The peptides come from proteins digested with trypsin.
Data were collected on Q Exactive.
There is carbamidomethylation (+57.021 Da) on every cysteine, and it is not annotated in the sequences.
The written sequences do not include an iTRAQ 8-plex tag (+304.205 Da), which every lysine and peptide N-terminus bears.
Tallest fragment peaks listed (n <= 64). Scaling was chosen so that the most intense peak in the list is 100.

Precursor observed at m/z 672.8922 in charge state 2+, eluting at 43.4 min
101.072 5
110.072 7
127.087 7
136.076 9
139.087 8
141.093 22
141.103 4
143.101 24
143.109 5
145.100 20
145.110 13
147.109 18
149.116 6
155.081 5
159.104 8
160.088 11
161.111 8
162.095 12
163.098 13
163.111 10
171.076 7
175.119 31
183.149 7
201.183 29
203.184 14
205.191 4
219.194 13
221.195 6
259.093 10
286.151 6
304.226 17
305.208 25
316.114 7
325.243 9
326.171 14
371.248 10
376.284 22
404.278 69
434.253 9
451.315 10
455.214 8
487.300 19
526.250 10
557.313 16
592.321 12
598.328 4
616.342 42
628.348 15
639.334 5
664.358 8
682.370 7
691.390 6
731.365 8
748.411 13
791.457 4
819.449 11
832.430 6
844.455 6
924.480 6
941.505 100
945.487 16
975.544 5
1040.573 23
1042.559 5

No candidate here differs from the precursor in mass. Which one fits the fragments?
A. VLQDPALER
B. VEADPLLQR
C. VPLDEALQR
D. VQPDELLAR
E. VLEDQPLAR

VPLDEALQR, choice C. b and y ions with a match: 3 for A, 3 for B, 7 for C, 3 for D and 3 for E.

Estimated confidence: almost certain
What each peak is: 175.119 (y_1), 487.300 (y_4), 616.342 (y_5), 731.365 (y_6), 844.455 (y_7), 941.505 (y_8), 404.278 (b_1), 286.151 (y_2-NH3), 598.328 (y_5-H2O), 924.480 (y_8-NH3), 376.284 (a_1), 316.114 (internal DEA), 326.171 (internal PLD), 455.214 (internal PLDE), 526.250 (internal PLDEA), 639.334 (internal PLDEAL), 101.072 (imm. Q)